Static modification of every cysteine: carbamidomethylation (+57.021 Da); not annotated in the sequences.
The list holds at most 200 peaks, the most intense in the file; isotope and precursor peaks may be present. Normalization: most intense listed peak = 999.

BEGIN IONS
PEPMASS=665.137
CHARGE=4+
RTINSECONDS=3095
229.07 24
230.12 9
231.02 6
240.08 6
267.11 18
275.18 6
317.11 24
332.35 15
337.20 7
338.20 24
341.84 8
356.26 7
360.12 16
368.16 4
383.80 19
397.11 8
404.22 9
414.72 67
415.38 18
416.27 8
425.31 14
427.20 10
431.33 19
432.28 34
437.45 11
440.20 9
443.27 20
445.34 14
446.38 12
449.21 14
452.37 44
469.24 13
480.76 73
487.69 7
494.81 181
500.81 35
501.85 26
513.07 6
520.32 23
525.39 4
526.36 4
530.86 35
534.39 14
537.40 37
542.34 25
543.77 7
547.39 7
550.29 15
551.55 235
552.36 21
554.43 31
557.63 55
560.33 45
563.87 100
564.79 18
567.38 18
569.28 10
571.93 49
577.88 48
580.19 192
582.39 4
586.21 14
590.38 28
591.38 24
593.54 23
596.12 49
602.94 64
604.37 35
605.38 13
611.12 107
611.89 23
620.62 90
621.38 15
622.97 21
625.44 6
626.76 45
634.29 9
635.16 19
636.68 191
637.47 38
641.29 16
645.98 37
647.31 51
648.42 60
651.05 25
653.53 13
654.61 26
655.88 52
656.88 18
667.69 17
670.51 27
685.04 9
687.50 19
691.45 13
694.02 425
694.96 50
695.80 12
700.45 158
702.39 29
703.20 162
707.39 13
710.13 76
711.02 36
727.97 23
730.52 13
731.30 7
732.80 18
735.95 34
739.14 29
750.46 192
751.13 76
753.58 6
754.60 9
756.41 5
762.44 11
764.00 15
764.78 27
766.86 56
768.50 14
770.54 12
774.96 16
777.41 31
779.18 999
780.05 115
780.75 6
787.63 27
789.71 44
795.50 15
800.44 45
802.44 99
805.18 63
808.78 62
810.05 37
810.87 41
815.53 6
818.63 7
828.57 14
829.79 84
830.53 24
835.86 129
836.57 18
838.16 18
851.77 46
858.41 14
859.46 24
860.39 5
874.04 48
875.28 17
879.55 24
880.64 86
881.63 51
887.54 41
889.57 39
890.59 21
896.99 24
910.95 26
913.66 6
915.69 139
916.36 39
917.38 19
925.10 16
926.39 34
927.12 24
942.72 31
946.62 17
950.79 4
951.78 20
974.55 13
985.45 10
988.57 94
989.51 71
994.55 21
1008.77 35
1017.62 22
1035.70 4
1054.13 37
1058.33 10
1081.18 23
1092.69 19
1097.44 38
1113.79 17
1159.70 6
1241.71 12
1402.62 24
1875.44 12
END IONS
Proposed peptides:
1. AVQHPDGLAVLGIFLKIGPASQGLQK (90%)
Mods: none
Formula: C122H201N33O33
Monoisotopic mass: 2656.5065 Da
Bond coverage: 10 of 25
Protein's organism: Rattus norvegicus
Observed mass: 2656.519 Da
Residues the ladder does not order: A1-D6, G7-A9, I17-G18, P19-K26
Ion assignments:
  494.81 b10++ or y14-H2O+++
  551.55 b11++ or y16-H2O+++
  563.87 y11++
  580.19 b12++
  611.12 b18+++
  620.62 y12++
  636.68 b13++
  648.42 b6
  694.02 y13++
  703.20 y21-H2O+++
  710.13 b14++
  750.46 y14++
  779.18 y15++
  800.44 b8-H2O
  830.53 b16++
  835.86 y16++
  889.57 b9
  890.59 b9 iso1
  915.69 b18++
  988.57 b10
  989.51 b10 iso1

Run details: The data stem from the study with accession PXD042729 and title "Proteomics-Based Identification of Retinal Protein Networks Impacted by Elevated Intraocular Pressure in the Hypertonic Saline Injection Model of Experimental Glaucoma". This one is from Rattus norvegicus. Sample conditions: strain: Brown Norway; material: retina. The peptides result from digestion with trypsin. The measurements were made on LTQ Orbitrap Velos. MS2 resolution: low (0.5 m/z tolerance).